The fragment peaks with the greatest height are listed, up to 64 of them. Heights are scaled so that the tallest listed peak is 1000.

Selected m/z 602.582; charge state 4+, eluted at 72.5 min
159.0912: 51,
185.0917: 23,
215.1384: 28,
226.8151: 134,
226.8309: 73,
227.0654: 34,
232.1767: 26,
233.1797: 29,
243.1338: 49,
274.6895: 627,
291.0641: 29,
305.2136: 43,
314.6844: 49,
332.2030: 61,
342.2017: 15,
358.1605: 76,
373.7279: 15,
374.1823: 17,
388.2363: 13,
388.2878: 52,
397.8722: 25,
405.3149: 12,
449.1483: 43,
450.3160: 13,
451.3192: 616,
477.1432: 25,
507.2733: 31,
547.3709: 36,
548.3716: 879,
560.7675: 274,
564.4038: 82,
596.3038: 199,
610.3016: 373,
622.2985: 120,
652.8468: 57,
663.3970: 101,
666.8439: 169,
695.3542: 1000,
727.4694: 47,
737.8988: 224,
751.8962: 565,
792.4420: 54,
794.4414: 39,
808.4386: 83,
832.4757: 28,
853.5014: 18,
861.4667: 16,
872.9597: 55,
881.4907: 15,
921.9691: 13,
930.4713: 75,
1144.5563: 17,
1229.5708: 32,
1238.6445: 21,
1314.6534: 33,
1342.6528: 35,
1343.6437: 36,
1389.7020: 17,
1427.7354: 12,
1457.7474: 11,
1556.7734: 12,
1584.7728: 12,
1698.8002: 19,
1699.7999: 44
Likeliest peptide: [TMTpro]-SDDNRNNVIGLLEDPK[TMTpro] - 0.99
Modified residues: a TMTpro tag on the N-terminus and a TMTpro tag on K16
Theoretical neutral mass: 2406.3000 Da
Matched intensity: 75%
Backbone bonds with an ion: 11 of 15
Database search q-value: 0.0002
Precursor neutral mass: 2406.299 Da
Order taken from the database: S1-D2, N4-N7
Peak identities:
215.1384: LE-CO internal
243.1338: LE internal
274.6895: y2 2+
305.2136: whole tag
332.2030: y3 2+
358.1605: LED internal
451.3192: y1
507.2733: b2
548.3716: y2
560.7675: b7 2+
610.3016: b8 2+
622.2985: b3
663.3970: y3
666.8439: b9 2+
695.3542: b10 2+
751.8962: b11 2+
792.4420: y4
808.4386: b12 2+
872.9597: b13 2+
930.4713: b14 2+
1389.7020: b10

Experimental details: Protein digestion was performed with trypsin. The experiment used Orbitrap Fusion Lumos as its mass spectrometer.